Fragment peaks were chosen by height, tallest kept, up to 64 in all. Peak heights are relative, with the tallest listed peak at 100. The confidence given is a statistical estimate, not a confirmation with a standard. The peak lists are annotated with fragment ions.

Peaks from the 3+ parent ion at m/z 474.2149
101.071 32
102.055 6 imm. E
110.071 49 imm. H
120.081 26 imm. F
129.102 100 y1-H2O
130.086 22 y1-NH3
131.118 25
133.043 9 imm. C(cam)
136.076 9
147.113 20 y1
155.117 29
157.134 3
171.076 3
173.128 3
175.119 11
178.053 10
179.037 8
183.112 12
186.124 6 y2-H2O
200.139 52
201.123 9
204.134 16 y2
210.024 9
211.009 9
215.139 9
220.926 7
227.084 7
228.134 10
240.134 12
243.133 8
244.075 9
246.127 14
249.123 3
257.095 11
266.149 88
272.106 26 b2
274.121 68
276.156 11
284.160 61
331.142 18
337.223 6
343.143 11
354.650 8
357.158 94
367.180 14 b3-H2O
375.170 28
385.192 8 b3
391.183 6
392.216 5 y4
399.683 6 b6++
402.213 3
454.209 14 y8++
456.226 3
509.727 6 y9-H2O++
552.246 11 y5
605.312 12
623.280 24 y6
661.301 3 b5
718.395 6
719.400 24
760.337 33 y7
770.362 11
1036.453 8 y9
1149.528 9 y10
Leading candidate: C[+39.9949]KLEFHAC[+57.0215]STGK
Confidence: 0.75
Not ruled out: another sequence or form [0.25]

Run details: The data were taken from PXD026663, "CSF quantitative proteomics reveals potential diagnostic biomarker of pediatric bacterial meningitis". The specimen is from Homo sapiens. Label-free proteomics of cerebrospinal fluid from children with bacterial meningitis, viral meningitis and non-infected hospital controls. The aim is to find proteins that distinguish bacterial meningitis from the other groups as diagnostic biomarkers. Sample conditions: material: cerebrospinal fluid. Digest: trypsin. The peptides were measured on Q Exactive. Processing: isotope clusters collapsed and converted to charge 1; other peaks left as measured.